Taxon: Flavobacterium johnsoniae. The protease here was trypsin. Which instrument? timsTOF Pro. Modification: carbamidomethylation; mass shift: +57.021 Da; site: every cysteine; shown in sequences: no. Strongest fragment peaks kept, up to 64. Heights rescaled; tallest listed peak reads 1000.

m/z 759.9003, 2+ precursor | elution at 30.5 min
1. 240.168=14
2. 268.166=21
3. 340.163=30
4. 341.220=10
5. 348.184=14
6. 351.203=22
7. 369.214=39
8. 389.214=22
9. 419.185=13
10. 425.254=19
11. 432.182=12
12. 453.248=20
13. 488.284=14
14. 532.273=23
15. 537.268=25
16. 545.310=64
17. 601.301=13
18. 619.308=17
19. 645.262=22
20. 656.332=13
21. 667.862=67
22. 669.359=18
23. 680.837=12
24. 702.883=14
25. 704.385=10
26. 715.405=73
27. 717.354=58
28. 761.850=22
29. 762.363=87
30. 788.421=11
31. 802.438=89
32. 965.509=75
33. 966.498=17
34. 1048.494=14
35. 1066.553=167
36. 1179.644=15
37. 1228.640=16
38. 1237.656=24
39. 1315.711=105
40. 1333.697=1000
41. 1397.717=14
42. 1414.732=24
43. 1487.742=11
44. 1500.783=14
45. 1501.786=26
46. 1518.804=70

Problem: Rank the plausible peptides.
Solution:
1. NAPGITYSGIGVNGAK (99%)

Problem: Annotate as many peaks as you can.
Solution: 389.214 [y4], 488.284 [y5], 545.310 [y6], 715.405 [y8], 802.438 [y9], 965.509 [y10], 1066.553 [y11], 1179.644 [y12], 1333.697 [y14], 702.883 [y15++], 340.163 [b4], 453.248 [b5], 717.354 [b7], 1315.711 [y14-H2O], 537.268 [b6-NH3], 425.254 [a5], 1518.804 [prec], 268.166 [PGI internal], 369.214 [PGIT internal], 619.308 [PGITYS internal]

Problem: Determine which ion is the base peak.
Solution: For m/z 1333.697, the assignment is y14: the last 14 residues (PGITYSGIGVNGAK), charge 1+.

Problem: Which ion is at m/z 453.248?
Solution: The signal at m/z 453.248 is annotated b5: the first 5 residues (NAPGI), charge 1+.